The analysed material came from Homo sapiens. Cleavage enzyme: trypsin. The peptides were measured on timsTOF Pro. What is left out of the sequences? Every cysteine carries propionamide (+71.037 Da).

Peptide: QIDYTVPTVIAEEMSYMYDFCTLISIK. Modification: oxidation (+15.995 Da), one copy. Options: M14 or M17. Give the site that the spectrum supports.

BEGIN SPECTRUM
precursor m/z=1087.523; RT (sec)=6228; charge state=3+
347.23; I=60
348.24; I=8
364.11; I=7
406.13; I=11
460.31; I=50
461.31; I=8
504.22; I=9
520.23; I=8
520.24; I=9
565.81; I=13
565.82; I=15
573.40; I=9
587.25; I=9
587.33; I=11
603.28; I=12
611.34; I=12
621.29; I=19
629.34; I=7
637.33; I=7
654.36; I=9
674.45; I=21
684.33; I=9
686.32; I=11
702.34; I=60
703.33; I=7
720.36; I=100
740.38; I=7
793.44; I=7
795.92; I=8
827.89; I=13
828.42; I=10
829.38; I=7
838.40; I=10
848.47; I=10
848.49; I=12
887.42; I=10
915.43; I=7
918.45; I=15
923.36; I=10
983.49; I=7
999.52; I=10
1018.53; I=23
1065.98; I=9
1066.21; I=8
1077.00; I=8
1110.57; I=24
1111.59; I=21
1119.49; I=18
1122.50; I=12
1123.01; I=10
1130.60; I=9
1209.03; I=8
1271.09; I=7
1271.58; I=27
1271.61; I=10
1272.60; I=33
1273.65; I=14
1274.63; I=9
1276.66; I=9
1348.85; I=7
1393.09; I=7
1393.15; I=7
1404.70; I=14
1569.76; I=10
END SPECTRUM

Ion evidence (y13 2+ at 827.89 and y11 at 1404.70) fits M14, not M17. The site is M14, and the peptide is written QIDYTVPTVIAEEM[Oxidation]SYMYDFCTLISIK.

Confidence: 95%
Identified fragments: b6 = 720.36; b6-H2O = 702.34; y3 = 347.23; y4 = 460.31; y9 = 1110.57; y6 = 674.45; b5 = 621.29; b8 = 918.45; y11 = 1404.70; y10 = 1273.65; y13 2+ = 827.89; internal PTVIAE = 611.34; b5-H2O = 603.28; y18 2+ = 1122.50; y7 = 848.49; internal EEM[Oxidation] = 406.13; b9-H2O = 999.52; b4 = 520.24; y17 2+ = 1065.98; b10 = 1130.60; y5 = 573.40; b6-NH3 = 703.33; y21 2+ = 1271.09; internal EM[Oxidation]S = 364.11; y10 2+ = 637.33